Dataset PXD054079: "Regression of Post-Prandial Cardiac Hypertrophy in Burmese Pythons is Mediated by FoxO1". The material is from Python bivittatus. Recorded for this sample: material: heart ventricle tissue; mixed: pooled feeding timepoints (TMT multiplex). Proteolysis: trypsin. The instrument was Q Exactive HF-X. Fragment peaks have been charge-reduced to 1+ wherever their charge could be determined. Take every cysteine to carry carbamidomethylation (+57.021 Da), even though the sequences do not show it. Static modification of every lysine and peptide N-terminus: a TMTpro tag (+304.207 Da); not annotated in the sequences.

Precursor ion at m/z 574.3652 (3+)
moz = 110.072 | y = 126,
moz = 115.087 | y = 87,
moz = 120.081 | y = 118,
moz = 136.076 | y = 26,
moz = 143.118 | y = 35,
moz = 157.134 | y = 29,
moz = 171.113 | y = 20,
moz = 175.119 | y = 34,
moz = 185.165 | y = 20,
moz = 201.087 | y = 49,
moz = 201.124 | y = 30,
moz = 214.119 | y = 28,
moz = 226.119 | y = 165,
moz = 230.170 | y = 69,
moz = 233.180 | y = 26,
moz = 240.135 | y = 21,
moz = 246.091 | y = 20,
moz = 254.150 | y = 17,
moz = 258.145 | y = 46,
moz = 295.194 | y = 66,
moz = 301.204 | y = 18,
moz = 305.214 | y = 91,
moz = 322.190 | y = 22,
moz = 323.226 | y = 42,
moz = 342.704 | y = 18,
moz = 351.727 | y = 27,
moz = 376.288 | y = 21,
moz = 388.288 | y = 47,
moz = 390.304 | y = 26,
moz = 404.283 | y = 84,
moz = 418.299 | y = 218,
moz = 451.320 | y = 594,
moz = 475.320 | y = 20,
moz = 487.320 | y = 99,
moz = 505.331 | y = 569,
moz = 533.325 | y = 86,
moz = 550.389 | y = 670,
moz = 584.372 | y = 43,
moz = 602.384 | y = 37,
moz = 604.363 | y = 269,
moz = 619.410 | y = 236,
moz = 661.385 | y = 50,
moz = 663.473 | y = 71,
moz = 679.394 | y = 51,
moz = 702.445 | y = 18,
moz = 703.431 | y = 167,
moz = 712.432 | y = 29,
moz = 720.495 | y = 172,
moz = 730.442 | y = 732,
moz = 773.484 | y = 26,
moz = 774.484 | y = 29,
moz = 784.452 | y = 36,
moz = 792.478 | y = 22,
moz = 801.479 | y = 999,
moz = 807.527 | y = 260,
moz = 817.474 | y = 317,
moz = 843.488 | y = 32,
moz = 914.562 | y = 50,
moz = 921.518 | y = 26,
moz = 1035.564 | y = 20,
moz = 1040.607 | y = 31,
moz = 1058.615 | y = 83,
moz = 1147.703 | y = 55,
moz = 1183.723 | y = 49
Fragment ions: 451.320 y1 +K, 550.389 y2 +V, 663.473 y3 +I, 720.495 y4 +G, 807.527 y5 +S, 418.299 b1 +L, 505.331 b2 +S, 602.384 b3 +P, 730.442 b4 +Q, 801.479 b5 +A, 914.562 b6 +I, 1058.615 b8 +SG, 487.320 b2-H2O, 584.372 b3-H2O, 712.432 b4-H2O, 784.452 b5-NH3, 1040.607 b8-H2O, 390.304 a1, 702.445 a4, 773.484 a5, 143.118 int. GI-CO, 171.113 int. GI, 201.124 int. IS, 226.119 int. PQ, 240.135 int. ISG-H2O, 258.145 int. ISG, 305.214 tag ion
ID: LSPQAISGIVK (99%)
Mods: only the fixed ones
Calculated mass: 1720.0744 Da
Share of listed intensity explained: 68%
Cleavages seen: 10 of 10
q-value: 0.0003
Protein: Sorcin (SRI, A0A9F2NCG8)
Species: Python bivittatus
Order not fixed by the main ion series: none